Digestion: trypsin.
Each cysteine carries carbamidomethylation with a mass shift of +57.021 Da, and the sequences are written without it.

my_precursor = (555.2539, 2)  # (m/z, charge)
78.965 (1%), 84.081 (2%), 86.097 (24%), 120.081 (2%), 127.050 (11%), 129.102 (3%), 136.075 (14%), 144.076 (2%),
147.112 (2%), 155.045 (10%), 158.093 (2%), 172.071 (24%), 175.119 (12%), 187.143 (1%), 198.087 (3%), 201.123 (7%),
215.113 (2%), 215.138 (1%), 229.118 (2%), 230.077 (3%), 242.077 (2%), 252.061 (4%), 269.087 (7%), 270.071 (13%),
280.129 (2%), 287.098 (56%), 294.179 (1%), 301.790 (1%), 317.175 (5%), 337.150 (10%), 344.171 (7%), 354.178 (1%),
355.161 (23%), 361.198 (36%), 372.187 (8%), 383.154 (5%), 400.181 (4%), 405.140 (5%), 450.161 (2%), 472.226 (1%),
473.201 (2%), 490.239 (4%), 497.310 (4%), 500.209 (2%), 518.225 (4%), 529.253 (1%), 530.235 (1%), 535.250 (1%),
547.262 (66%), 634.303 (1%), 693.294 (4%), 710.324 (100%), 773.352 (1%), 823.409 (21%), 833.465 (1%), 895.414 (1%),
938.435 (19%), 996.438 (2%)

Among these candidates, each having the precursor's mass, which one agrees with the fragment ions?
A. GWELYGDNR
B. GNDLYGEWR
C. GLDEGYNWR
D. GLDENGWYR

GNDLYGEWR, choice B. b and y ions matched in the spectrum: 1 for A, 10 for B, 2 for C and 1 for D.

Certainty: high
Peak identities: 710.32 is y5, 547.26 is y4, 287.10 is b3, 361.20 is y2, 172.07 is b2, 86.10 is imm L/I, 823.41 is y6, 938.44 is y7, 136.08 is imm Y, 270.07 is b3-NH3, 175.12 is y1, 155.05 is b2-NH3, 372.19 is a4, 344.17 is y2-NH3, 269.09 is b3-H2O, 201.12 is int(DL-CO), 383.15 is b4-NH3, 693.29 is y5-NH3, 518.23 is y8-NH3^2+, 490.24 is y3, 400.18 is b4, 230.08 is int(ND), 229.12 is int(DL), 158.09 is y1-NH3, 144.08 is a2, 530.24 is y4-NH3, 472.23 is y3-H2O, 529.25 is y4-H2O